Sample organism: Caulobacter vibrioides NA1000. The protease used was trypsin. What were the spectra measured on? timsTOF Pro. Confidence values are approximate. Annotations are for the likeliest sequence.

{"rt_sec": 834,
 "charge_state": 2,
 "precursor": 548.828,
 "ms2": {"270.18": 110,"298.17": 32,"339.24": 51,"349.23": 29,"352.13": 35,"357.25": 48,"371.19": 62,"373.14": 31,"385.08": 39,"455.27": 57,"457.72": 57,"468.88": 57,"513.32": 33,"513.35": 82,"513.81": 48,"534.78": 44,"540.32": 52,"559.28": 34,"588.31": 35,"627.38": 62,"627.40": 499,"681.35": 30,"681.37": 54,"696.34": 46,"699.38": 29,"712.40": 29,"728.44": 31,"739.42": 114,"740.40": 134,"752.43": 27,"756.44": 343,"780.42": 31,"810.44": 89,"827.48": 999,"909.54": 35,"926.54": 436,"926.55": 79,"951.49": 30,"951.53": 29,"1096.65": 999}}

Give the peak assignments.
827.48 y7; 1096.65 prec; 627.40 y5; 926.54 y8; 756.44 y6; 740.40 b7; 739.42 y6-17; 270.18 b3; 810.44 y7-17; 513.35 y4; 455.27 y8-17(2+); 540.32 prec-17(2+); 357.25 y3; 513.32 y9(2+)

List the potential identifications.
AVVAENRPLK
How sure: firm, 99%
Alternatives: n/a